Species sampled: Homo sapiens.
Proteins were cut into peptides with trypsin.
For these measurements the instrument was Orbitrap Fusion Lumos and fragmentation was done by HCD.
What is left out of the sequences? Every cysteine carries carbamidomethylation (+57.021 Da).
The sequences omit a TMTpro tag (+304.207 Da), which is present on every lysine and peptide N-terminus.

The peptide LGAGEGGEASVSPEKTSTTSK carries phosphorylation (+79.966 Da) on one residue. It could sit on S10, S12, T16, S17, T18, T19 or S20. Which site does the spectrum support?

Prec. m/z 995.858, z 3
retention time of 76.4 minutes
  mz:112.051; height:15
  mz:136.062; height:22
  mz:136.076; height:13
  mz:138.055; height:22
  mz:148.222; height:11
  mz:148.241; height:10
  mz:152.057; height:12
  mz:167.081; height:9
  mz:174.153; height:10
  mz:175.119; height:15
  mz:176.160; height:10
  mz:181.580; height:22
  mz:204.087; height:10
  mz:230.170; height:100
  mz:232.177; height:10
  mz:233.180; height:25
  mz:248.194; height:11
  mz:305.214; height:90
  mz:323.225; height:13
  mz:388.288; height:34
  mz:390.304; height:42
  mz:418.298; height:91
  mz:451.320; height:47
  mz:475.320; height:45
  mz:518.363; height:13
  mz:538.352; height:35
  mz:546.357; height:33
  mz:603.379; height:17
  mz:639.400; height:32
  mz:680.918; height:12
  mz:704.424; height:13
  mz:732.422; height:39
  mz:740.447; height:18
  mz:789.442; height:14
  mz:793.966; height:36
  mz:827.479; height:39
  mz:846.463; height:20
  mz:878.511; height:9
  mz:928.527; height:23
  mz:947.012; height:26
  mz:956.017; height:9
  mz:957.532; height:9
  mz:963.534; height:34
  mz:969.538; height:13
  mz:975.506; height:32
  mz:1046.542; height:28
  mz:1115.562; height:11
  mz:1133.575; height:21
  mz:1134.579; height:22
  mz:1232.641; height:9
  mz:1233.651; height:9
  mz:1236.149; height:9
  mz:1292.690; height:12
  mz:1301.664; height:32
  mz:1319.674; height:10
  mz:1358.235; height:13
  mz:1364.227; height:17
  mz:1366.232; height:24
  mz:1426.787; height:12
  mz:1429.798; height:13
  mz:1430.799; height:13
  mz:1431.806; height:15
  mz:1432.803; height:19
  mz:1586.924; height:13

S12 accounts for b10 at 1133.575 and b11 at 1232.641, which S10 cannot do. A modification at S12 accounts for y9++ at 793.966, y6 at 928.527 and y9 at 1586.924, whereas one at T16 does not. y9++ at 793.966, y5 at 827.479 and y6 at 928.527 will fit S12 but will not fit S17. The modification resides on S12; written in full, LGAGEGGEASVS[Phospho]PEKTSTTSK.

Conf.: near certain, 99%
Ion assignments:
451.320: y1
538.352: y2
639.400: y3
740.447: y4
827.479: y5
928.527: y6
680.918: y7++
1586.924: y9
793.966: y9++
418.298: b1
475.320: b2
546.357: b3
603.379: b4
732.422: b5
789.442: b6
846.463: b7
975.506: b8
1046.542: b9
1133.575: b10
1232.641: b11
1115.562: b10-H2O
1301.664: b12-H3PO4
390.304: a1
518.363: a3
704.424: a5
305.214: whole tag
1134.579: b10 iso1
1233.651: b11 iso1